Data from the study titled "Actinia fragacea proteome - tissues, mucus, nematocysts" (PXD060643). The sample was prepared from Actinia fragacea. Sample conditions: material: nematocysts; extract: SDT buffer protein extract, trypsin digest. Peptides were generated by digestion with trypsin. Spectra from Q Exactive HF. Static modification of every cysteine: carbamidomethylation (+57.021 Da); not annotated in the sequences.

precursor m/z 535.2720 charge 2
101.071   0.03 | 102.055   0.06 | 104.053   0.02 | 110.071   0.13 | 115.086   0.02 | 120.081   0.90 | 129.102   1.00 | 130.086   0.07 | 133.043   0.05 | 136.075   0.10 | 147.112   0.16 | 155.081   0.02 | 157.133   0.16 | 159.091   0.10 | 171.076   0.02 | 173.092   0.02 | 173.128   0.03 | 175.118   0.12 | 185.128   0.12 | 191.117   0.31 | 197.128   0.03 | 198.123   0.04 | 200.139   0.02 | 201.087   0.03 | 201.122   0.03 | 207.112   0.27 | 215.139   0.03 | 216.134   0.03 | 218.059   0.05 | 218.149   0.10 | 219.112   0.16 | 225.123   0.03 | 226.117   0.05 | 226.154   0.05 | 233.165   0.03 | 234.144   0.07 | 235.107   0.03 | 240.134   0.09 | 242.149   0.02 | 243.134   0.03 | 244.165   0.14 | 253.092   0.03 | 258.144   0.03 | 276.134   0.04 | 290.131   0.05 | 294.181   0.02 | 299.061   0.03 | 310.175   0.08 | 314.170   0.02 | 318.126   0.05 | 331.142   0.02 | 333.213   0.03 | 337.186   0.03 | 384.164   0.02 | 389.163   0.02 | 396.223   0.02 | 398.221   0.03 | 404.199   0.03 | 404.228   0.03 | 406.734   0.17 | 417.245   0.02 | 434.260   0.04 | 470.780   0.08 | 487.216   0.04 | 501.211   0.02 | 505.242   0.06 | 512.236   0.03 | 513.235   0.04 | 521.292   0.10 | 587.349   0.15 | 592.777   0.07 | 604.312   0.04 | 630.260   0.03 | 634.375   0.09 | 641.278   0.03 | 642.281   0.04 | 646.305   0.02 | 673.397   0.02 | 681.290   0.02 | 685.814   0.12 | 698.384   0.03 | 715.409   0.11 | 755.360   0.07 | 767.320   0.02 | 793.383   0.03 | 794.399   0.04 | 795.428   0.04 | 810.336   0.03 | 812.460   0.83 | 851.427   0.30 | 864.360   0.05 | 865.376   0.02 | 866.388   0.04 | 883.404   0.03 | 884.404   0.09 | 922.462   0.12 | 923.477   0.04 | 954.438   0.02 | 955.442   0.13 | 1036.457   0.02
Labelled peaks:
- 147.112: y_1 +K
- 234.144: y_2 +S
- 333.213: y_3 +V
- 434.260: y_4 +T
- 521.292: y_5 +S
- 634.375: y_6 +L
- 794.399: y_7 +C
- 851.427: y_8 +G
- 922.462: y_9 +A
- 219.112: b_2 +FA
- 276.134: b_3 +G
- 129.102: y_1-H2O
- 130.086: y_1-NH3
- 216.134: y_2-H2O
- 191.117: a_2
- 331.142: int GCL
- 120.081: immonium F
- 133.043: immonium C(cam)
Best candidate: FAGCLSTVSK
Confidence: 0.99
PTMs: only the fixed ones
Explained intensity: 41%
Backbone bonds with an ion: 9 of 9
Observed mass: 1068.529 Da
Order taken from the database: none